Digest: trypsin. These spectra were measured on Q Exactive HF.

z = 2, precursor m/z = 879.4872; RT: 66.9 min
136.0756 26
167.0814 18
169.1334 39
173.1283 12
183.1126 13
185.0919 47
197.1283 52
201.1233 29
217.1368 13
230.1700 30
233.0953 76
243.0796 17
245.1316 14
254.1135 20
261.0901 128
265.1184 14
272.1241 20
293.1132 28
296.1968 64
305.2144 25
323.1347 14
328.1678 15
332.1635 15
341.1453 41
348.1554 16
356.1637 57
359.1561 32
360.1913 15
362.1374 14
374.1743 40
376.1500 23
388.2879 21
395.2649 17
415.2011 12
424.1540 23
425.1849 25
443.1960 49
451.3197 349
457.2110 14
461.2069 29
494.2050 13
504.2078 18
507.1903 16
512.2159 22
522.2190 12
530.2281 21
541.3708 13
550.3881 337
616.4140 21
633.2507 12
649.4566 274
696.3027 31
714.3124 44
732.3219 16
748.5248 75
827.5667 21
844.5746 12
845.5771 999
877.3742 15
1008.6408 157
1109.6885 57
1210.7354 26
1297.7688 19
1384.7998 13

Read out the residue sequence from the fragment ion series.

In neutral form, the 2+ precursor at m/z 879.4872 has a mass of 1756.960 Da.

y ladder (C-terminus first), start = water + proton (19.018):
y1 451.3197: +432.3019 = K(+304.21)
y2 550.3881: +99.0684 = V
y3 649.4566: +99.0685 = V
y4 748.5248: +99.0682 = V
y5 845.5771: +97.0523 = P
y6 1008.6408: +163.0637 = Y
y7 1109.6885: +101.0477 = T
y8 1210.7354: +101.0469 = T
y9 1297.7688: +87.0334 = S
y10 1384.7998: +87.0310 = S
Remainder from the last y ion to MH+: 373.17 = residues not identified by this step

b fragments, read from the N-terminus, starting with one proton (1.007):
b2 261.0901: +260.0828 = perhaps E + M (order unknown)
b3 374.1743: +113.0842 = L/I
b4 461.2069: +87.0326 = S

What the steps support is [260.0828 Da]LSSTTYPVVVK(+304.21); they leave the rest open. Any L could be I.

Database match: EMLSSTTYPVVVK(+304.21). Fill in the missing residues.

EM weighs 260.083, for the gap of 260.0828.
Peptide mass: 1756.961 Da (calculated).

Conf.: confident, 99%
Assigned peaks: Imm-Y at 136.0756; int(PV-CO) at 169.1334; int(LS-CO) at 173.1283; int(LS-H2O) at 183.1126; int(PV) at 197.1283; int(LS) at 201.1233; int(ML-CO) at 217.1368; a2 at 233.0953; b2-H2O at 243.0796; int(ML) at 245.1316; b2 at 261.0901; int(TY) at 265.1184; int(PVV) at 296.1968; tag ion at 305.2144; int(MLS) at 332.1635; b3-H2O at 356.1637; int(YPV) at 360.1913; b3 at 374.1743; int(PVVV) at 395.2649; b4-H2O at 443.1960; y1 at 451.3197; b4 at 461.2069; b5-H2O at 530.2281; y2 at 550.3881; y3 at 649.4566; b7-H2O at 732.3219; y4 at 748.5248; y5 at 845.5771; y6 at 1008.6408; y7 at 1109.6885; y8 at 1210.7354; y9 at 1297.7688; y10 at 1384.7998